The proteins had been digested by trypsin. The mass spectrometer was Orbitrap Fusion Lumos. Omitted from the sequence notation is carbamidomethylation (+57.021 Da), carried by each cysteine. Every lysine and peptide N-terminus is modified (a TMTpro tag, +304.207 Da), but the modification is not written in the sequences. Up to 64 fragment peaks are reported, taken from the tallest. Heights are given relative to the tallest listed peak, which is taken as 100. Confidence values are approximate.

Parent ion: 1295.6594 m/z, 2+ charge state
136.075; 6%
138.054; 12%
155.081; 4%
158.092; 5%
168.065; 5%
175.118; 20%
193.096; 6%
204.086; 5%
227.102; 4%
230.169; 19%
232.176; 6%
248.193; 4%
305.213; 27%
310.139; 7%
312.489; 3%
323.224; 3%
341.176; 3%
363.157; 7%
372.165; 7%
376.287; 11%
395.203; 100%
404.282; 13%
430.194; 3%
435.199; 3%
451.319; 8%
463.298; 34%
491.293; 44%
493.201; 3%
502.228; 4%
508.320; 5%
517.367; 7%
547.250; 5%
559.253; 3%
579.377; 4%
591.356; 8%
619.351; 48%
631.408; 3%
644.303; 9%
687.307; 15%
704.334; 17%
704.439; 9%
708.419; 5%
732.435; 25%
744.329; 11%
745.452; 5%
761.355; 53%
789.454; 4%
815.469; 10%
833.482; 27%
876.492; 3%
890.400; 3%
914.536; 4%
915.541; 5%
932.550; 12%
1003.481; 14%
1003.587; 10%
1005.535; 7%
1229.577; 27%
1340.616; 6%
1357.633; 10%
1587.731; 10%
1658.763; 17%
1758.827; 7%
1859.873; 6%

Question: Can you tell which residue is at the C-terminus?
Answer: R, that is, arginine.

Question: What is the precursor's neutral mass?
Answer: It is 2589.304 Da, since (m/z − 1.00728) × 2 gives that value.

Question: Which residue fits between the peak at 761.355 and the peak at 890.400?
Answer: Subtraction gives 129.045, which matches the residue mass of glutamate (E) (129.043).

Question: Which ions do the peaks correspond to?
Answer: y1 +R 175.118 | y3 +GY 395.203 | y6 +PPD 704.334 | y7 +G 761.355 | y8 +E 890.400 | y9 +L 1003.481 | y11 +PE 1229.577 | y12 +Q 1357.633 | y14 +TE 1587.731 | y15 +A 1658.763 | b1 +W 491.293 | b2 +Q 619.351 | b3 +L 732.435 | b4 +T 833.482 | b5 +V 932.550 | b6 +A 1003.587 | y1-17 158.092 | y4-17 493.201 | y6-17 687.307 | y7-17 744.329 | y12-17 1340.616 | b4-18 815.469 | b5-18 914.536 | a1 463.298 | a2 591.356 | a3 704.439 | int(GP) 155.081 | int(PE) 227.102 | int(PPD) 310.139 | int(ATEQ) 430.194 | immonium Y 136.075 | cleaved tag 305.213 | b5-18 isotope 915.541

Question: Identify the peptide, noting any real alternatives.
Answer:
1. WQLTVATEQPELEGPPDGYR, very strong

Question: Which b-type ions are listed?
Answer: b1, b2, b3, b4, b5 and b6.

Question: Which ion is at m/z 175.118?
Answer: m/z 175.118 is assigned as y1, that is, the last residue (R), charge 1+.

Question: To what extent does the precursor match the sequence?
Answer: Referenced to the computed m/z of 1295.6591, the error is +0.3 ppm.

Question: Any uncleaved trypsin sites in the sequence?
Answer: No, none.